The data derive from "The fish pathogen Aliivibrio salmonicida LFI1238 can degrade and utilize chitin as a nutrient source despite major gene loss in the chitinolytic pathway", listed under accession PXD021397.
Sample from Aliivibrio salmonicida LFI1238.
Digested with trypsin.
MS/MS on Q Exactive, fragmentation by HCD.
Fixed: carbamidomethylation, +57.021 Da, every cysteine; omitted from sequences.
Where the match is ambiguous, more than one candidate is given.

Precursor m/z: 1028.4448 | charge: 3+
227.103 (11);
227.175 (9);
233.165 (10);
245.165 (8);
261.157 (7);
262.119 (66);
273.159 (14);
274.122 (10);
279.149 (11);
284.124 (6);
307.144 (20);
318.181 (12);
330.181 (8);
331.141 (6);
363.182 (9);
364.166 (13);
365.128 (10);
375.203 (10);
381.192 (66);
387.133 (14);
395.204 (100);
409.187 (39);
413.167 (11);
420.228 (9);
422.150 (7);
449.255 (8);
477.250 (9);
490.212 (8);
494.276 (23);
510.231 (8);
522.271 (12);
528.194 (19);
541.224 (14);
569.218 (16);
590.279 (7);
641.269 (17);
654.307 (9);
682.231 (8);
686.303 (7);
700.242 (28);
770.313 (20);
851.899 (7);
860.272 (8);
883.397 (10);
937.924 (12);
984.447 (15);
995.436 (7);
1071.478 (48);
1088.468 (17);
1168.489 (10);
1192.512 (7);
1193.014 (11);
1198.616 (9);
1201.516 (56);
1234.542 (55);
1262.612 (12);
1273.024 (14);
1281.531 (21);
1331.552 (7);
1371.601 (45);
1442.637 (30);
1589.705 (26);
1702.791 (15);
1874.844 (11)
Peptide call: GFGFICPEGEDGDIFAHYSTIEMDGYR - very high, 99%
Modifications: only the fixed ones
Molecular formula: C137H191N33O45S2
Organism: Aliivibrio salmonicida
Measured neutral mass: 3082.313 Da
Order taken from the database: G1-G3, P7-E8, G9-E10, G12-D13, G25-R27
Fragment ions: 395.204 is y3; 510.231 is y4; 641.269 is y5; 770.313 is y6; 883.397 is y7; 984.447 is y8; 1071.478 is y9; 1234.542 is y10; 1371.601 is y11; 686.303 is y11²⁺; 1442.637 is y12; 1589.705 is y13; 1702.791 is y14; 851.899 is y14²⁺; 1874.844 is y16; 937.924 is y16²⁺; 995.436 is y17²⁺; 1088.468 is y19²⁺; 1201.516 is y21²⁺; 1281.531 is y22²⁺; 262.119 is b3; 409.187 is b4; 522.271 is b5; 1192.512 is y21-H2O²⁺; 1273.024 is y22-NH3²⁺; 381.192 is a4; 494.276 is a5; 227.103 is internal PE; 274.122 is internal IC; 284.124 is internal PEG; 318.181 is internal GFI; 387.133 is internal CPE; 413.167 is internal PEGE; 528.194 is internal PEGED; 1193.014 is y21-H2O²⁺ 13C